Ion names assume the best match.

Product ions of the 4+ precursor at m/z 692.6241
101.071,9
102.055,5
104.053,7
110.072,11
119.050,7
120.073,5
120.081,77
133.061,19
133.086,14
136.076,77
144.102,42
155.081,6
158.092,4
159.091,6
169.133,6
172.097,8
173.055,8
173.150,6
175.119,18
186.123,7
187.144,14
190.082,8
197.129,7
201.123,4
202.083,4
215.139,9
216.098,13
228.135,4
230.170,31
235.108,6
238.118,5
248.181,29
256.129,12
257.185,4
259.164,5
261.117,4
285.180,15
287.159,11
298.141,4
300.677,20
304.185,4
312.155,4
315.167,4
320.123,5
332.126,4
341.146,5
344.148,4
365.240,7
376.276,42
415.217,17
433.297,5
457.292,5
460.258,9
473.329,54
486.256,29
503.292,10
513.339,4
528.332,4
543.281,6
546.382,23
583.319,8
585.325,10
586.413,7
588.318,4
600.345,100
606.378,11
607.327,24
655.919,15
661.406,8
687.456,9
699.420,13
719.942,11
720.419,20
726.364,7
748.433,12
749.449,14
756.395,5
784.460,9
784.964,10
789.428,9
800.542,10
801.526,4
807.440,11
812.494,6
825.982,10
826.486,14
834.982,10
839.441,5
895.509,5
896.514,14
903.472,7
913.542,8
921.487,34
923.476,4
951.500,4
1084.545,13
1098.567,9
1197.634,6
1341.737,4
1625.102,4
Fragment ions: 600.345: y(6); 136.076: imm Y; 120.081: imm F; 921.487: b(6); 230.170: cleaved tag; 607.327: b(3); 720.419: b(4); 300.677: y(6)++; 175.119: y(1); 896.514: y(9)-NH3; 699.420: y(7); 1084.545: b(7); 256.129: int PGT; 807.440: b(5); 503.292: y(5); 460.258: b(2); 789.428: b(5)-H2O; 913.542: y(9); 583.319: y(6)-NH3; 903.472: b(6)-H2O; 1197.634: b(8); 812.494: y(8); 238.118: int PGT-H2O; 102.055: imm E; 315.167: int LSN; 158.092: y(1)-NH3
Best candidate: [+229.1629]-TEFLSNYLTNVDDITLVPGTLGR, probability 99%
Calculated monoisotopic mass: 2766.4643 Da; Precursor error: +1.1 ppm; Share of listed intensity explained: 42%; Backbone bonds with an ion: 13 of 22; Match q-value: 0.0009; Precursor neutral mass: 2766.467 Da

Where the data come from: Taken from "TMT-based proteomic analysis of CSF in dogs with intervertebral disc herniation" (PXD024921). Species sampled: Canis lupus familiaris. CSF proteins (35 µg) reduced, alkylated, acetone-precipitated, trypsin-digested, TMT 10-plex labelled with pooled internal standard (131); nano-LC on 50 cm PepMap C18, 120 min gradient, Q Exactive Plus positive DDA Top8. Conditions of this sample: material: cerebrospinal fluid; multiplexed groups: intervertebral disc herniation and healthy control, with pooled internal standard. Digested with trypsin. The spectra were recorded on Q Exactive Plus.